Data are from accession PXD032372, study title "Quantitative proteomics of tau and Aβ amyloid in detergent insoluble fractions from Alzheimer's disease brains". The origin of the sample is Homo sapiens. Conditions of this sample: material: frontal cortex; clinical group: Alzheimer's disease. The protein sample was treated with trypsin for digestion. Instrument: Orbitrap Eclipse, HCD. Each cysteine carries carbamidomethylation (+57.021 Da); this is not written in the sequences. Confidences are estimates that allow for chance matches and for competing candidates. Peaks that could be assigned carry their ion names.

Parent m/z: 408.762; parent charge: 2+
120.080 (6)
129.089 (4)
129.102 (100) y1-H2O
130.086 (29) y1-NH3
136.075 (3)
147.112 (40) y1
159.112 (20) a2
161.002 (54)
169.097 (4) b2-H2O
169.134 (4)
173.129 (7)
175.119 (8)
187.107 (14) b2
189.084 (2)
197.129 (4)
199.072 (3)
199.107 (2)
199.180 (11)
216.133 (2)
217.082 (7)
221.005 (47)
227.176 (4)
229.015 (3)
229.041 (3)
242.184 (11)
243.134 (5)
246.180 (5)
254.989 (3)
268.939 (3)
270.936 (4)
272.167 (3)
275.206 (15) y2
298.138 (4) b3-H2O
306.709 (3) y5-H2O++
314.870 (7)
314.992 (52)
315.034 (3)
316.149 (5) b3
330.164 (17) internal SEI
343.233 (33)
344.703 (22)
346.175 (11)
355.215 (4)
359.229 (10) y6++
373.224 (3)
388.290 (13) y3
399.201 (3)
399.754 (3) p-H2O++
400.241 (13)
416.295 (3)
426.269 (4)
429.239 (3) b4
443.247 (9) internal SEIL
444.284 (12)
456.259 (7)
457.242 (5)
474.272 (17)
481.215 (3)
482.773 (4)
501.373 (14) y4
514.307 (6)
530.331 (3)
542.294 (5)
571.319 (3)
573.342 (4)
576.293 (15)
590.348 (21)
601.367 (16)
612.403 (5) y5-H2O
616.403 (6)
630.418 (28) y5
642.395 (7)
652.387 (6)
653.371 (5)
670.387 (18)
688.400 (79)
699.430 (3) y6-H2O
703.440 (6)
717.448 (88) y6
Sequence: VSEILKK
Estimated probability: 0.99
Runners-up: n/a
Mods: none
Calculated mass: 815.5117 Da
Explained intensity: 41%
Bonds covered: 6 of 6
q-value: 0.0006
Protein match: Ankyrin-3 (ANK3, Q12955)
Location: 1958-1964
Organism: Homo sapiens
Order taken from the database: none
Likely also present: KPFTPVK (2+, m/z 408.75): y2 246.180, y3 343.233, b3 373.224, b4 474.272, b5 571.319, b6 670.387, y6 688.400